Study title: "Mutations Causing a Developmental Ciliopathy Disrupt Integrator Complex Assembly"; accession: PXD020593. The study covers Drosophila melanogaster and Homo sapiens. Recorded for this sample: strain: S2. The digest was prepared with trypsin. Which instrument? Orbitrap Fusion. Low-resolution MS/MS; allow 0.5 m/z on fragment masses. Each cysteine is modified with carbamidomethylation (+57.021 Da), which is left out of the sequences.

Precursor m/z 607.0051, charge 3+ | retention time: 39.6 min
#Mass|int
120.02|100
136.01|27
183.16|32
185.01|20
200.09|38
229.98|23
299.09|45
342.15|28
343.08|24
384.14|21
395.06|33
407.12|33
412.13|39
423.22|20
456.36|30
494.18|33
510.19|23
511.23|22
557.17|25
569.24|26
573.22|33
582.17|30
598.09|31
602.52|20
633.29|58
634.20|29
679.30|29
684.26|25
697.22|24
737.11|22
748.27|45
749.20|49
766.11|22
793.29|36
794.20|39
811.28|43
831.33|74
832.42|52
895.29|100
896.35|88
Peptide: QVAIVADNIFDLLM[+15.9949]LK (confidence 98%)
Formula: C83H139N19O24S | Calculated mass: 1817.9961 Da | Matched intensity: 45% | Bond coverage: 9 of 15 | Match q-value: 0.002 | Protein match: Mediator of RNA polymerase II transcription subunit 20 (MED20, P91641)
Explained peaks:
120.02	imm. F
200.09	a2
299.09	b3
384.14	a4
407.12	y3
412.13	b4
494.18	b5-NH3
582.17	b6
633.29	y5
634.20	y5 isotope
679.30	b7-H2O
697.22	b7
748.27	y6
811.28	b8
895.29	y7